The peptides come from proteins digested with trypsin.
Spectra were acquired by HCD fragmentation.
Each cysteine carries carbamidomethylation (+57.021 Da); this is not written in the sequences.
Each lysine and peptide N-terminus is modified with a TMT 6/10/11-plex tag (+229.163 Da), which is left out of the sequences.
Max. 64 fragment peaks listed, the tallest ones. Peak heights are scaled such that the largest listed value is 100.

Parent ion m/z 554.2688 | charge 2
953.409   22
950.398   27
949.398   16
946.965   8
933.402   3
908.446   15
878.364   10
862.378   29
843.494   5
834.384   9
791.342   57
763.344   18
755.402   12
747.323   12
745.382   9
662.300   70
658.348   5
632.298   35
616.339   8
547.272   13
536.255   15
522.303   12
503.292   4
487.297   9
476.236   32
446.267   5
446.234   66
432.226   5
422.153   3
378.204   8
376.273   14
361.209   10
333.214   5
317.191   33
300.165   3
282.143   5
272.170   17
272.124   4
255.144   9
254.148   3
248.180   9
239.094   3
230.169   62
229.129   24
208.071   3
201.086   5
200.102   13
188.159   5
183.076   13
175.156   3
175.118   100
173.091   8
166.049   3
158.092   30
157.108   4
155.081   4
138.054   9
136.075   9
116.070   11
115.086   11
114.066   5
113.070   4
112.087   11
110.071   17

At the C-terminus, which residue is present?
Arginine (R)

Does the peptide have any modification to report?
No modifications to list.

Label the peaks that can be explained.
175.118 y1 +R, 317.191 y3 +AA, 446.234 y4 +E, 632.298 y6 +AD, 747.323 y7 +D, 361.209 b1 +M, 476.236 b2 +D, 547.272 b3 +A, 662.300 b4 +D, 791.342 b5 +E, 862.378 b6 +A, 157.108 y1-H2O, 158.092 y1-NH3, 229.129 y2-NH3, 300.165 y3-NH3, 333.214 a1, 763.344 a5, 834.384 a6, 173.091 internal EA-CO, 183.076 internal EA-H2O, 201.086 internal EA, 272.124 internal EAA, 112.087 immonium R-NH3, 230.169 whole tag

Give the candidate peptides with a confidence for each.
MDADEAAR, 99%

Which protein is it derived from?
Trichohyalin-plectin-homology domain-containing protein (CHLRE_14g629200v5, A8IUX7), residues 334 to 341.